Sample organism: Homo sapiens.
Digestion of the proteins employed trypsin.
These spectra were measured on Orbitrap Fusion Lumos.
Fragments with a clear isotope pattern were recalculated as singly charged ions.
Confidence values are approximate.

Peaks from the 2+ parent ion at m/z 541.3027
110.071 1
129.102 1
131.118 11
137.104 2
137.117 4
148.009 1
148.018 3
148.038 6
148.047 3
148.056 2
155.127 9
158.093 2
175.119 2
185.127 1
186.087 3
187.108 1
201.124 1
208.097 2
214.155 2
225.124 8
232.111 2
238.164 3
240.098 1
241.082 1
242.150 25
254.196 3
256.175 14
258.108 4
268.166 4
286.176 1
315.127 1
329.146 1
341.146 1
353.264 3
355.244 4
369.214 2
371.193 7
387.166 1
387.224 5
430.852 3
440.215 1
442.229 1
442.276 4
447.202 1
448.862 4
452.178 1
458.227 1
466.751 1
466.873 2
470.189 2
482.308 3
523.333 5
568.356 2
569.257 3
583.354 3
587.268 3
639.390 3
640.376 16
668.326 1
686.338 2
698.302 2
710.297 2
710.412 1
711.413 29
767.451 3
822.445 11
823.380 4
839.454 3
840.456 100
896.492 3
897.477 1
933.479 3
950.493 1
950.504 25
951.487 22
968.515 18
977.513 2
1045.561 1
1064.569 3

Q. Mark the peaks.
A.
ion	m/z
y1 +K(+8)	155.127
y2 +V	254.196
y3 +V	353.264
y4 +E	482.308
y5 +T	583.354
y6 +G	640.376
y7 +A	711.413
y8 +E	840.456
y9 +Q	968.515
b2 +IQ	242.150
b3 +E	371.193
b4 +A	442.229
y1-H2O	137.117
y8-H2O	822.445
y9-H2O	950.504
y9-NH3	951.487
b2-NH3	225.124
a2	214.155
internal-QE-H2O	240.098
internal-QE	258.108
internal-QEA	329.146

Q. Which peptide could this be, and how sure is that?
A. IQEAGTEVVK(+8)
Estimated confidence: 0.99

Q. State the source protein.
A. Malate dehydrogenase, mitochondrial (MDH2, P40926), residues 230 to 239.

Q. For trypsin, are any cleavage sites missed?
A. No.